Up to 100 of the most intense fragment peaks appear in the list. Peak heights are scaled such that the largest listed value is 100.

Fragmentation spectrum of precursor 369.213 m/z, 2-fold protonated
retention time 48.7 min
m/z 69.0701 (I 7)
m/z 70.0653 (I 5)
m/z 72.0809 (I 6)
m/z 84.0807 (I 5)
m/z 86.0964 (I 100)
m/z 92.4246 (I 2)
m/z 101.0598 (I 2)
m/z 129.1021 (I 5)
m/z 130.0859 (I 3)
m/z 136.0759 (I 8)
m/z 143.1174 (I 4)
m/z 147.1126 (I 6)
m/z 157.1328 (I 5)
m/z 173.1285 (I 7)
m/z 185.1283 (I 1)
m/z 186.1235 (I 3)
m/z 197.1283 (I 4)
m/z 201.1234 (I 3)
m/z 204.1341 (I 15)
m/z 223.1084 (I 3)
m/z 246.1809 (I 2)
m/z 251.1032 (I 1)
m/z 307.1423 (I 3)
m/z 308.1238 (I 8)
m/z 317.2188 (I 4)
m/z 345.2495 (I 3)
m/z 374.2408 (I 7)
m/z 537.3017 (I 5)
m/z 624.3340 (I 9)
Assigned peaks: 86.0964 -> imm(L/I), 204.1341 -> y2, 624.3340 -> y6, 308.1238 -> int(SYG), 136.0759 -> imm(Y), 374.2408 -> y4, 173.1285 -> a2, 147.1126 -> y1, 537.3017 -> y5, 129.1021 -> y1-H2O, 84.0807 -> imm(K-NH3), 317.2188 -> y3, 223.1084 -> int(SY-CO), 186.1235 -> y2-H2O, 130.0859 -> y1-NH3, 201.1234 -> b2, 251.1032 -> int(SY)
Top hit: ISYGIGK
Estimated probability: 0.50
Alternatives: ISYGLGK (0.50)

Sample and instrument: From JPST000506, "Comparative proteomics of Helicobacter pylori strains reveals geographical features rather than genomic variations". The protein sample was treated with trypsin for digestion.